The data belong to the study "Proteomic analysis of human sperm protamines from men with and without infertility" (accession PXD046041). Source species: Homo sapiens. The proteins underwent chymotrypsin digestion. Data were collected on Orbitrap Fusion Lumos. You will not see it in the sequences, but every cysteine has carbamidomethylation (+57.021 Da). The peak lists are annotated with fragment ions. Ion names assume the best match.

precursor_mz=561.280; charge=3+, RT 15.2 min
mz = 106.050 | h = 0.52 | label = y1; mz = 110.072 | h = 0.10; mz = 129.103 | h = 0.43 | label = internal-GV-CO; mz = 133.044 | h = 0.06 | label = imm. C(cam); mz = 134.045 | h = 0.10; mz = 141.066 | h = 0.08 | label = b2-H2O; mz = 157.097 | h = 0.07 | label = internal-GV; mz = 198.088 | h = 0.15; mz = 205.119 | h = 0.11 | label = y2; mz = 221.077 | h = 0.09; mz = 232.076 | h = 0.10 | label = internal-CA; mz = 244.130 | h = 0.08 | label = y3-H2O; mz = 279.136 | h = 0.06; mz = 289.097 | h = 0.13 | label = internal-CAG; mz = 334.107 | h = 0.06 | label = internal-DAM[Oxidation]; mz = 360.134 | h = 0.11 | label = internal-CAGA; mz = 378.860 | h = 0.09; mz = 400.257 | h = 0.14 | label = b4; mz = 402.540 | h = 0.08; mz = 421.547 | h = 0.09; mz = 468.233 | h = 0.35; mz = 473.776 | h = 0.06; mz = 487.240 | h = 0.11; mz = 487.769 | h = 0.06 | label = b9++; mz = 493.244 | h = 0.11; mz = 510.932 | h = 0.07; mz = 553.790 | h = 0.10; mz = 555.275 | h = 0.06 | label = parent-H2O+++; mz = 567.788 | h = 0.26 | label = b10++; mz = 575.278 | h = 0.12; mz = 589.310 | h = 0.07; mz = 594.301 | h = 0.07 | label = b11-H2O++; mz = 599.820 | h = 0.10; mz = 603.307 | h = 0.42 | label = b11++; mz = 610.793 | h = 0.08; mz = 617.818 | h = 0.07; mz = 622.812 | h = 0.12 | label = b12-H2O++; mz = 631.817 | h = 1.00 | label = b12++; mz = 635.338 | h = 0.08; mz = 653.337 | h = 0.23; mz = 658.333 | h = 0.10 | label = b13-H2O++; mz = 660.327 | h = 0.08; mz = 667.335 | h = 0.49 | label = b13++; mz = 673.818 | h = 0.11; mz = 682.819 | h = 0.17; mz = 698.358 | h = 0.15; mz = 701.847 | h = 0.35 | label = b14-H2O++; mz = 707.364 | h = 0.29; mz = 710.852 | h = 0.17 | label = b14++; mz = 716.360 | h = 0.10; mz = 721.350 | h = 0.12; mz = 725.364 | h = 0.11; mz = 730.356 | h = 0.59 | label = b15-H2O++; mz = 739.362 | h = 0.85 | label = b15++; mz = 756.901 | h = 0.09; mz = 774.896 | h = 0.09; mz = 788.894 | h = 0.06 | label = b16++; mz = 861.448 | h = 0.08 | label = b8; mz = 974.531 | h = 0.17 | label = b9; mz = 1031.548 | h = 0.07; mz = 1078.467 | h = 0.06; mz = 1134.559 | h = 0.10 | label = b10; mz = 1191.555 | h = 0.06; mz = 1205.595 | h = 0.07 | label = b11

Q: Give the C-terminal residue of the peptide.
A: Serine, S.

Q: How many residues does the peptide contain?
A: 17 residues long.

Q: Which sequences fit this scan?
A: GTKIKDAM[Oxidation]ICAGASGVS 99%

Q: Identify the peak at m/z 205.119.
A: The ion y2 accounts for m/z 205.119: the last 2 residues (VS), charge 1+.